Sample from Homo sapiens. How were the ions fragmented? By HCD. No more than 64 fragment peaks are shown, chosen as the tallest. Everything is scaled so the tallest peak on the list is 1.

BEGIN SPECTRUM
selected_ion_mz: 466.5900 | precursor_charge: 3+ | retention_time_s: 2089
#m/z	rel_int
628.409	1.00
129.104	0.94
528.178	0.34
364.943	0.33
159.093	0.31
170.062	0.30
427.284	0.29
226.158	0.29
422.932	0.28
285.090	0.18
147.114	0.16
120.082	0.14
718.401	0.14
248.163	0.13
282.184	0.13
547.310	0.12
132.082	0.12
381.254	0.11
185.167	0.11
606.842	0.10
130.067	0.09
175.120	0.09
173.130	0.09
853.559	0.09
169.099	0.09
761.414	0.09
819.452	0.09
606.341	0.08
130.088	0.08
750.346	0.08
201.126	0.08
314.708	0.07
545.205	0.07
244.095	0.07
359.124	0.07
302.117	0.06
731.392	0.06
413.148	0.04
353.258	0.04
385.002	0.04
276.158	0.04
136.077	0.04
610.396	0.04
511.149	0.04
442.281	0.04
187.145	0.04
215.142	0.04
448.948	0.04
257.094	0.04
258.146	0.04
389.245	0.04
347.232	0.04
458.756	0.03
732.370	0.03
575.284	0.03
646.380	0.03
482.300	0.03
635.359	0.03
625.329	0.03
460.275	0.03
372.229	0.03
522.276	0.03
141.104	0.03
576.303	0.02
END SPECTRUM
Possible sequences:
1. WDQDPKPALVTK | 99%
Modified residues: none
Elemental formula: C64H100N16O19
Precursor mass error: +9.4 ppm
Intensity explained: 54%
Bonds covered: 7 of 11
From protein: Receptor-interacting serine/threonine-protein kinase 3 (RIPK3, Q9Y572)
Residues: 84-95
Species: Homo sapiens
Precursor neutral mass: 1396.748 Da
Order not shown by the fragments: Q3-D4, P5-K6, P7-L9
Identified fragments:
ion	m/z
y1 +K	147.114
y2 +T	248.163
y3 +V	347.232
y6 +PAL	628.409
y6^2	314.708
y8 +PK	853.559
y8^2	427.284
y11^2 +DQD	606.341
b2 +WD	302.117
b4 +QD	545.205
y1-H2O	129.104
y1-NH3	130.088
y6-H2O	610.396
b3-NH3	413.148
b4-NH3	528.178
internal-PAL	282.184
internal-DQD	359.124
internal-PALV	381.254
internal-PALVT	482.300
Imm-W	159.093
y11^2 M+1	606.842